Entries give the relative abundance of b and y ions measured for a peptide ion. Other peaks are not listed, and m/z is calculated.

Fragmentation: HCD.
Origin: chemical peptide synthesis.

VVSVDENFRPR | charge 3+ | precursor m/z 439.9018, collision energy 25
(175.119 45) y1
(199.144 730) b2
(272.172 100) y2
(286.176 39) b3
(345.196 82) y5^2
(409.717 472) y6^2
(467.230 331) y7^2
(516.765 458) y8^2
(560.281 10000) y9^2
(609.815 1683) y10^2
(933.454 25) y7

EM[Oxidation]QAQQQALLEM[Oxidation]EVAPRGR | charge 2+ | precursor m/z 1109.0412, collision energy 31
(175.119 3726) y1
(232.140 6055) y2
(476.181 2454) b4
(485.294 5244) y4
(556.331 2301) y5
(655.400 4561) y6
(784.442 3088) y7
(931.478 3149) y8
(971.002 4280) y17^2
(1044.520 10000) y18^2
(1060.520 2896) y9
(1286.604 2712) b11
(1357.726 2554) y12
(1485.784 2424) y13

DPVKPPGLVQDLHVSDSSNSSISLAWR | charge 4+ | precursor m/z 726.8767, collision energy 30
(175.119 1361) y1
(213.087 493) b2
(312.155 1658) b3
(361.198 1091) y2
(373.221 184) y6^2
(402.734 136) b8^2
(432.235 2495) y3
(440.250 737) b4
(452.269 463) b9^2
(516.298 122) b10^2
(545.319 2097) y4
(573.811 132) b11^2
(625.306 223) y17^3
(632.352 10000) y5
(634.356 719) b6
(691.680 750) b20^3
(720.690 165) b21^3
(745.436 3225) y6
(748.417 490) b14^2
(791.933 165) b15^2
(804.461 898) b8
(823.400 159) y15^2
(832.468 2048) y7
(849.446 1190) b16^2
(892.963 713) b17^2
(919.500 1384) y8
(936.479 1359) b18^2
(993.500 812) b19^2
(1080.532 481) b21^2

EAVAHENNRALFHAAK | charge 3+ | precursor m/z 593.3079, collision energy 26
(147.113 1304) y1
(201.087 2610) b2
(218.150 1323) y2
(289.187 745) y3
(300.155 1412) b3
(371.193 219) b4
(426.246 178) y4
(508.251 416) b5
(511.244 191) b9^2
(514.293 132) y9^2
(571.315 940) y10^2
(573.314 196) y5
(635.836 2690) y11^2
(676.839 560) b12^2
(704.366 6997) y12^2
(739.884 10000) y13^2
(745.368 1283) b13^2
(780.887 2186) b14^2
(789.418 4131) y14^2
(816.406 2881) b15^2
(824.937 238) y15^2

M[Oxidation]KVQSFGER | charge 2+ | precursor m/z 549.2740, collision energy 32
(175.119 2036) y1
(276.138 3008) b2
(361.183 992) y3
(375.206 3191) b3
(475.756 988) y8^2
(503.265 900) b4
(508.251 1322) y4
(590.297 102) b5
(595.283 3789) y5
(723.342 8325) y6
(822.410 10000) y7
(923.429 222) b8
(950.505 814) y8

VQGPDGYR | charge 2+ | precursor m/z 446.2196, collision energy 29
(175.119 449) y1
(228.134 1954) b2
(285.156 328) b3
(304.145 739) y5^2
(332.656 107) y6^2
(338.182 163) y2
(395.204 2676) y3
(396.685 244) y7^2
(510.231 428) y4
(607.283 1147) y5
(664.305 10000) y6
(792.363 619) y7

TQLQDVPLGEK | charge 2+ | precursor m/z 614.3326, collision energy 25
(147.113 253) y1
(230.114 9800) b2
(333.177 693) y3
(343.198 1934) b3
(446.261 109) y4
(471.256 509) b4
(499.779 993) y9^2
(543.314 4304) y5
(563.809 455) y10^2
(586.283 441) b5
(642.382 1191) y6
(685.352 563) b6
(757.409 3259) y7
(885.468 4724) y8
(895.488 79) b8
(998.552 10000) y9
(1081.552 97) b10

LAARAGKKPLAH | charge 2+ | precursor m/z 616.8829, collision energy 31
(156.077 10000) y1
(227.114 3669) y2
(412.267 615) b4
(437.251 4565) y4
(447.288 448) b9^2
(503.830 549) b10^2
(539.348 8296) b11^2
(565.346 893) y5
(668.420 1160) b7
(796.515 5420) b8
(821.499 677) y8
(1006.652 1735) b10
(1077.689 6821) b11

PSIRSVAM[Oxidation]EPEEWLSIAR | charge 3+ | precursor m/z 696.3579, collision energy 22
(175.119 578) y1
(185.092 235) b2
(246.156 1364) y2
(298.176 82) b3
(320.692 67) b6^2
(356.211 441) b7^2
(359.240 1007) y3
(373.221 559) y6^2
(429.729 2673) b8^2
(437.743 192) y7^2
(446.272 5039) y4
(454.277 246) b4
(494.250 9102) b9^2
(542.776 1831) b10^2
(550.790 10000) y9^2
(559.356 3860) y5
(607.298 3091) b11^2
(615.312 640) y10^2
(640.378 715) b6
(671.819 5825) b12^2
(688.829 693) y11^2
(711.415 1108) b7
(724.348 540) y12^2
(745.436 3452) y6
(764.859 2595) b13^2
(817.398 97) y14^2
(821.401 1818) b14^2
(858.450 904) b8
(864.917 503) b15^2
(874.478 1796) y7
(895.449 155) y15^2
(921.459 155) b16^2
(951.991 239) y16^2
(956.977 131) b17^2
(987.493 3813) b9
(995.507 444) y17^2
(1003.521 793) y8
(1100.573 3232) y9
(1213.588 299) b11
(1229.616 431) y10
(1342.631 374) b12

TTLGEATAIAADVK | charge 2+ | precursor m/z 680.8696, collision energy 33
(147.113 1624) y1
(203.103 6387) b2
(246.181 3242) y2
(316.187 248) b3
(361.208 1735) y3
(373.208 972) b4
(432.245 2637) y4
(502.251 520) b5
(503.282 5186) y5
(523.280 114) y11^2
(573.288 217) b6
(579.822 182) y12^2
(616.366 3276) y6
(674.336 87) b7
(687.404 3486) y7
(745.373 144) b8
(788.451 5864) y8
(859.488 6108) y9
(988.531 2191) y10
(1045.552 10000) y11
(1158.636 3452) y12

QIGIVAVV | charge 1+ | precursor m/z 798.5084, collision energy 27
(217.155 511) y2
(242.150 1815) b2
(288.192 338) y3
(299.171 4824) b3
(387.260 714) y4
(412.255 7812) b4
(500.344 168) y5
(511.324 6968) b5
(557.366 378) y6
(582.361 10000) b6
(670.450 150) y7
(681.429 8203) b7

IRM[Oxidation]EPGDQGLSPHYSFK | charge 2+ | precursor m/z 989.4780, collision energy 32
(147.113 1980) y1
(270.192 881) b2
(294.181 1998) y2
(381.213 5220) y3
(544.277 8403) y4
(546.270 2695) b4
(681.336 2084) y5
(700.345 1030) b6
(717.843 8535) b13^2
(778.388 10000) y6
(799.375 6006) b14^2
(815.372 7568) b7
(842.891 4353) b15^2
(865.420 3396) y7
(916.425 2069) b16^2
(943.430 996) b8
(1035.526 1600) y9
(1113.536 2499) b10
(1163.584 3567) y10
(1200.568 6436) b11
(1432.686 4536) y13
(1597.743 986) b14